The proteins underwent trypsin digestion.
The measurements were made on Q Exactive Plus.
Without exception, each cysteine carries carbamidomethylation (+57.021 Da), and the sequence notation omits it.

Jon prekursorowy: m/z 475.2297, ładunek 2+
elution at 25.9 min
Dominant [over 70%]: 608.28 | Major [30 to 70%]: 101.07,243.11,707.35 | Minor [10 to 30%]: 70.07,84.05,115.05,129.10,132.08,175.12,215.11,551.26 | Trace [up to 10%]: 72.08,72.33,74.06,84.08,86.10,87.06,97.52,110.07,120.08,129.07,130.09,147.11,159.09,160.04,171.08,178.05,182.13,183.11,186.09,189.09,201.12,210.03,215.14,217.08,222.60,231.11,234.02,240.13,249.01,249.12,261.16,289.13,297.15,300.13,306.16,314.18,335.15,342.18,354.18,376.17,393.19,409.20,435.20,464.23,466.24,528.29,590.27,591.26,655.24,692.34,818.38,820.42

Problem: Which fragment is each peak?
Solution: y1 at 175.12, y2 at 306.16, y3 at 393.19, y4 at 464.23, y5 at 551.26, y6 at 608.28, y7 at 707.35, y7++ at 354.18, b2 at 115.05, b3 at 243.11, b4 at 342.18, y2-NH3 at 289.13, y3-NH3 at 376.17, y6-H2O at 590.27, y6-NH3 at 591.26, y8-NH3 at 818.38, y8-H2O++ at 409.20, a2 at 87.06, a3 at 215.11, a4 at 314.18, int GQ at 186.09, Imm-V at 72.08, Imm-Q-NH3 at 84.05, Imm-Q at 101.07

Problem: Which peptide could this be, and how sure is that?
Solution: GGQVGSASMR
Probability correct: 0.99